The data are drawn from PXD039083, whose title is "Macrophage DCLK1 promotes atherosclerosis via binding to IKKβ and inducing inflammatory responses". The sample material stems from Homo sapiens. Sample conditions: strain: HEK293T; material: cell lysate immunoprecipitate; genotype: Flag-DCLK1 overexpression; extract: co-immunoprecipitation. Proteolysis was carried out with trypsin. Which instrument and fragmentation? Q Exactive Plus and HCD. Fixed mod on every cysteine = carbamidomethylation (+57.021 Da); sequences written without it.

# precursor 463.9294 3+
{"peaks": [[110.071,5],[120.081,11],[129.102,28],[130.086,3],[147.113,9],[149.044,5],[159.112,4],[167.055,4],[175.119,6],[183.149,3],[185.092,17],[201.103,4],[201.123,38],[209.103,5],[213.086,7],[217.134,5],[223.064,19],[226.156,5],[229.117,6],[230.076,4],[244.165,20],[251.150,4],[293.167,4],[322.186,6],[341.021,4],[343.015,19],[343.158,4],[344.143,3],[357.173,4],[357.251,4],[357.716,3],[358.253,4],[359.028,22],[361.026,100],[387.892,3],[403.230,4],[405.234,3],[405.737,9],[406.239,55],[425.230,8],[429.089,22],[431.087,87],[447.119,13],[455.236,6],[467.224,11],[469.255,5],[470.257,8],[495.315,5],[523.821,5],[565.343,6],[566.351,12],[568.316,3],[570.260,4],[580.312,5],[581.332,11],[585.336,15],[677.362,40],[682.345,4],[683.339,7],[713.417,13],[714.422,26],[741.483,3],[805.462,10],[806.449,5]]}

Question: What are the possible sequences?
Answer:
1. DLDLKKPIYQ(deam)R (confidence 98%)

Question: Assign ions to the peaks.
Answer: 175.119 y1 | 201.123 a2 | 229.117 b2 | 293.167 b5^2 | 344.143 b3 | 387.892 y9^3 | 403.230 y6^2 | 405.737 b7^2 | 467.224 y3 | 523.821 y8^2 | 580.312 y4 | 581.332 y9^2 | 585.336 b5 | 677.362 y5 | 713.417 b6 | 805.462 y6